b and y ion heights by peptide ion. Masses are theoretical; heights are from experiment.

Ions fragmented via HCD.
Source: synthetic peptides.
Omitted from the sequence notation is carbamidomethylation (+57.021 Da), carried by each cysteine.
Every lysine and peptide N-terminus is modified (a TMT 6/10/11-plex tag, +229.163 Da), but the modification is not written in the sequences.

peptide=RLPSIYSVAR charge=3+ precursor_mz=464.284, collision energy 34
175.119 98 y(1)
193.639 24 b(1)++
246.156 10 y(2)
250.181 4 b(2)++
298.164 7 y(5)++
298.708 3 b(3)++
342.224 25 b(4)++
345.224 12 y(3)
386.271 7 b(1)
398.766 11 b(5)++
432.257 63 y(4)
446.748 7 y(8)++
480.297 17 b(6)++
523.813 70 b(7)++
573.348 58 b(8)++
595.320 100 y(5)
608.866 38 b(9)++
708.404 16 y(6)
795.436 9 y(7)
892.489 14 y(8)
1046.620 4 b(7)

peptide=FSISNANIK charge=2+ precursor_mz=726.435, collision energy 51
376.276 31 y(1)
377.239 95 b(1)
464.271 100 b(2)
489.360 9 y(2)
577.355 21 b(3)
603.403 3 y(3)
664.387 20 b(4)
674.440 2 y(4)
778.430 17 b(5)
849.467 2 b(6)
963.510 2 b(7)

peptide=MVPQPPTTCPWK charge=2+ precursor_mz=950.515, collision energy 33
361.211 78 b(1)
376.276 19 y(1)
460.279 100 b(2)
557.332 4 b(3)
559.797 2 y(7)++
562.355 2 y(2)
608.323 40 y(8)++
659.408 32 y(3)
685.390 31 b(4)
720.879 2 y(10)++
819.438 8 y(4)
920.486 5 y(5)
1021.534 2 y(6)
1081.591 1 b(8)
1118.587 6 y(7)
1215.639 33 y(8)
1440.751 11 y(10)

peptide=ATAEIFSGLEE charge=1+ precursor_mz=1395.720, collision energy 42
301.207 29 b(1)
402.255 35 b(2)
473.292 44 b(3)
602.335 100 b(4)
715.419 16 b(5)
862.487 6 b(6)
949.519 2 b(7)

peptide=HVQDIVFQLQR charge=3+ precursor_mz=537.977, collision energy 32
175.119 5 y(1)
233.652 1 b(2)++
297.682 13 b(3)++
303.178 4 y(2)
346.198 3 y(5)++
355.195 100 b(4)++
367.229 15 b(1)
411.737 17 b(5)++
416.262 12 y(3)
461.271 4 b(6)++
466.298 15 b(2)
544.320 18 y(4)
594.356 5 b(3)
691.389 58 y(5)
709.383 36 b(4)
790.457 34 y(6)
822.467 13 b(5)
903.541 5 y(7)
921.536 6 b(6)
1018.568 8 y(8)

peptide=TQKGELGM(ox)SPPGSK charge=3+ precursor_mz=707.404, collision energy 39
309.195 40 y(4)++
331.218 11 b(1)
357.721 93 y(5)++
376.276 18 y(1)
401.237 2 y(6)++
408.771 9 b(3)++
437.282 7 b(4)++
459.276 7 b(2)
463.308 13 y(2)
501.803 66 b(5)++
520.329 28 y(3)
558.345 26 b(6)++
586.856 67 b(7)++
617.382 100 y(4)
660.373 19 b(8)++
703.889 15 b(9)++
714.435 92 y(5)
752.416 2 b(10)++
801.467 19 y(6)
816.534 3 b(3)
873.556 2 b(4)
1002.598 6 b(5)
1005.524 1 y(8)
1115.682 4 b(6)
1172.704 5 b(7)
1319.739 1 b(8)

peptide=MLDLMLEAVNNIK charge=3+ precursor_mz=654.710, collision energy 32
376.276 75 y(1)
489.360 33 y(2)
589.322 10 b(3)
603.403 35 y(3)
702.406 40 b(4)
717.446 59 y(4)
816.514 16 y(5)
833.446 100 b(5)
946.530 26 b(6)
1075.573 20 b(7)
1146.610 27 b(8)
1245.678 5 b(9)

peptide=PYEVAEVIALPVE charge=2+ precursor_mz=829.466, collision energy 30
247.129 11 y(2)
344.182 100 y(3)
457.266 11 y(4)
490.286 3 b(2)
619.329 5 b(3)
718.397 10 b(4)
789.434 12 b(5)
918.477 43 b(6)
1017.545 53 b(7)
1130.630 22 b(8)
1201.667 40 b(9)
1314.751 22 b(10)

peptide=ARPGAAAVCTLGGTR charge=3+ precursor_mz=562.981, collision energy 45
175.119 100 y(1)
229.158 16 b(2)++
276.167 10 y(2)
301.207 17 b(1)
306.195 8 b(4)++
341.714 12 b(5)++
377.232 41 b(6)++
390.210 74 y(4)
412.751 96 b(7)++
457.308 13 b(2)
462.285 62 b(8)++
503.294 55 y(5)
542.300 51 b(9)++
592.824 22 b(10)++
604.341 60 y(6)
611.383 3 b(4)
615.817 2 y(13)++
649.366 4 b(11)++
677.877 4 b(12)++
682.420 10 b(5)
693.867 1 y(14)++
706.388 2 b(13)++
753.457 23 b(6)
756.911 3 b(14)++
764.372 98 y(7)
824.494 44 b(7)
863.440 32 y(8)
923.562 17 b(8)
934.477 24 y(9)
1005.515 15 y(10)
1076.552 7 y(11)
1083.593 5 b(9)
1133.573 12 y(12)
1184.641 4 b(10)
1230.626 36 y(13)

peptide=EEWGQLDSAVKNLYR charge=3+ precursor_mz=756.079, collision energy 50
175.119 69 y(1)
338.182 12 y(2)
359.213 78 b(1)
451.266 9 y(3)
488.255 100 b(2)
565.309 11 y(4)
590.356 2 y(8)++
674.335 35 b(3)
731.356 40 b(4)
859.415 31 b(5)
922.567 2 y(5)
972.499 4 b(6)
1087.526 14 b(7)
1092.673 3 y(7)
1174.558 4 b(8)
1179.705 8 y(8)
1245.595 2 b(9)
1294.732 3 y(9)
1344.663 2 b(10)